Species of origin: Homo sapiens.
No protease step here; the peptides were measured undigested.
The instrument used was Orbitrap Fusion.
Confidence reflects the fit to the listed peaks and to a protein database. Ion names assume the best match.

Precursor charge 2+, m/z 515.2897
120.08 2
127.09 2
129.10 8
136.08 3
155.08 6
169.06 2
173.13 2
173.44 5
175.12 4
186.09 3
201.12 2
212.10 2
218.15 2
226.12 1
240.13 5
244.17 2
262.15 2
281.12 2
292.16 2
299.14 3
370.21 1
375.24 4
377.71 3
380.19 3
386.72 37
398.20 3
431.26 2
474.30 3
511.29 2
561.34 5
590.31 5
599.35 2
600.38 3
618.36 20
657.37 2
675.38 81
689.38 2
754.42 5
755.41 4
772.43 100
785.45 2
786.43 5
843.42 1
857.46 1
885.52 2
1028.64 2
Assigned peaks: {"175.12": "y1 +R", "262.15": "y2 +S", "375.24": "y3 +I", "474.30": "y4 +V", "561.34": "y5 +S", "618.36": "y6 +G", "675.38": "y7 +G", "772.43": "y8 +P", "386.72": "y8++", "885.52": "y9 +L", "657.37": "y7-H2O", "754.42": "y8-H2O", "755.41": "y8-NH3", "377.71": "y8-H2O++", "240.13": "b3-H2O", "127.09": "internal PG-CO", "155.08": "internal PG", "173.13": "internal SL-CO", "201.12": "internal SL", "212.10": "internal PGG", "299.14": "internal PGGS", "398.20": "internal PGGSV", "511.29": "internal PGGSVI"}
Assignment: GSLPGGSVISR (confidence 99%)
Modified residues: none | Molecular formula: C43H76N14O15 | Monoisotopic mass: 1028.5615 Da | Error: +3.3 ppm | Bonds covered: 9 of 10 | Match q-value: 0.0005 | Stretches of unproven order: G1-S2